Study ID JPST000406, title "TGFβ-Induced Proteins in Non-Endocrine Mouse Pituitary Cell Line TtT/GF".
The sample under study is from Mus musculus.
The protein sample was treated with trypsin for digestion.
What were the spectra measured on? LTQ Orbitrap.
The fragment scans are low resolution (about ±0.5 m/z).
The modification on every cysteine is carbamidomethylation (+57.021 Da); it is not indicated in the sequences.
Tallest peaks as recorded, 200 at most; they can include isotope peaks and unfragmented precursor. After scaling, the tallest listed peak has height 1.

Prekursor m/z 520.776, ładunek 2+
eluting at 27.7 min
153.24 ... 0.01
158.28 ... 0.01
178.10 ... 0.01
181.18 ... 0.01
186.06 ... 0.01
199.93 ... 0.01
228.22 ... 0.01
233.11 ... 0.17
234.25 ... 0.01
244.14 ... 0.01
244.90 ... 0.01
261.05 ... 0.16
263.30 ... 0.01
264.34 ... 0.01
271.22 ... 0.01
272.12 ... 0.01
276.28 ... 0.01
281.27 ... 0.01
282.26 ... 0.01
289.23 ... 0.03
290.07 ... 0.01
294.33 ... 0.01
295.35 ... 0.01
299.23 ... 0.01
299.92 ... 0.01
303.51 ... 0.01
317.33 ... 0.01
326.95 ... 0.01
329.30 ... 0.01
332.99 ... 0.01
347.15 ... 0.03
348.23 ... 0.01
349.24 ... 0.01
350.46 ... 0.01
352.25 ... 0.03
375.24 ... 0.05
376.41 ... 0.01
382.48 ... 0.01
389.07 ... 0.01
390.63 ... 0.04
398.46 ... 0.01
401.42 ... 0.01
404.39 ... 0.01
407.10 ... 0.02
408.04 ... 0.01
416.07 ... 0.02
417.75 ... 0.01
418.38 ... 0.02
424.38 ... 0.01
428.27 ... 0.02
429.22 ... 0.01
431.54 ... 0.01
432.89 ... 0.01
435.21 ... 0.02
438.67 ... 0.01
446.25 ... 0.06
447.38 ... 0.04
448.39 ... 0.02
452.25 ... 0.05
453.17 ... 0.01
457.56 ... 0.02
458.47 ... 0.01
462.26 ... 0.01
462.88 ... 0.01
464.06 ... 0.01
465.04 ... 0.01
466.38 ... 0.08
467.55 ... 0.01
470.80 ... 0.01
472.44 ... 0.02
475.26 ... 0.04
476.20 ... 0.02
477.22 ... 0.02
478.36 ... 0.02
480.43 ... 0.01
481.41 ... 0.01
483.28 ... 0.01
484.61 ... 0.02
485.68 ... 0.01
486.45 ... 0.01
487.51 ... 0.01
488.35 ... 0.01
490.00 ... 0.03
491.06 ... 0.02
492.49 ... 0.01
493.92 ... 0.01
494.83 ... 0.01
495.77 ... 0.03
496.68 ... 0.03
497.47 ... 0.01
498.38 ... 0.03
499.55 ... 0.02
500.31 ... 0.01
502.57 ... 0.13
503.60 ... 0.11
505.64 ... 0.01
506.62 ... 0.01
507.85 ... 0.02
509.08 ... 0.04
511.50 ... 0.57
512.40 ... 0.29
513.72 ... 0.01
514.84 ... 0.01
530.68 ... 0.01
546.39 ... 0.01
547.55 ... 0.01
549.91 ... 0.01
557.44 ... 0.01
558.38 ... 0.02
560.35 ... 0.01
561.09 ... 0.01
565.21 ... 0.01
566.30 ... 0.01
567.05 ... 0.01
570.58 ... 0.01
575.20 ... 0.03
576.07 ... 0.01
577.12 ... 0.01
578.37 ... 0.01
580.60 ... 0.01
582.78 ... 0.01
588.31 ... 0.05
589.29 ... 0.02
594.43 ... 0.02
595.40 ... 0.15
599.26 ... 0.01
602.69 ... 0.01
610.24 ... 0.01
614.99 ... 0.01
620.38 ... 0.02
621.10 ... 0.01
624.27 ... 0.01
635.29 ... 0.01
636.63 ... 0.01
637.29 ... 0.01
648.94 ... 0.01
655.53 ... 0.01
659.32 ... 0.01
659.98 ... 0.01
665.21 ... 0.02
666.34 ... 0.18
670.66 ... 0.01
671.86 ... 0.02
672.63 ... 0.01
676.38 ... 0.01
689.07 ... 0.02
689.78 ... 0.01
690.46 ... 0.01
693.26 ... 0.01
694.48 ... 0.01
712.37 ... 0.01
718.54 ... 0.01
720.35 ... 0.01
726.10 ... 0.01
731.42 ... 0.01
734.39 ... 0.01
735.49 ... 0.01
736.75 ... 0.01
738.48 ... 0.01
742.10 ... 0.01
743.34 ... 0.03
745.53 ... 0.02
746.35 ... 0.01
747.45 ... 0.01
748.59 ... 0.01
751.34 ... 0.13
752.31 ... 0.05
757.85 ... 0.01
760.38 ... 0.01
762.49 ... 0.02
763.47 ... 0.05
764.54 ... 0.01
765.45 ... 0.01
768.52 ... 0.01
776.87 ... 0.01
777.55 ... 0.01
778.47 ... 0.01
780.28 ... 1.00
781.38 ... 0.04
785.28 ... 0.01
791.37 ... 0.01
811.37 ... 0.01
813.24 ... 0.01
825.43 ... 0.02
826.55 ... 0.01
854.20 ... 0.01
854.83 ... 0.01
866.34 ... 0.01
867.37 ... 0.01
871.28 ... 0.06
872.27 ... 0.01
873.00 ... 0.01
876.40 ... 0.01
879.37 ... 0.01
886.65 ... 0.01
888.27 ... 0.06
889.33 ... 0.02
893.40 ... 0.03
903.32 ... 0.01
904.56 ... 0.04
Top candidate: FLNAENAQK(+6) (99%)
Modified residues: a heavy SILAC label on K9
Monoisotopic mass: 1039.5394 Da
Intensity explained: 52%
Backbone bonds with an ion: 7 of 8
Precursor neutral mass: 1039.537 Da
Order not fixed by the main ion series: A7-Q8
Peaks accounted for:
233.11	a2
261.05	b2
347.15	a3
352.25	y3
375.24	b3
376.41	b3+i
446.25	b4
466.38	y4
467.55	y4+i
511.50	prec-18^2
575.20	b5
576.07	b5+i
595.40	y5
666.34	y6
743.34	b7-17
763.47	y7-17
764.54	y7-17+i
780.28	y7
781.38	y7+i
871.28	b8-17
872.27	b8-17+i
888.27	b8
889.33	b8+i
893.40	y8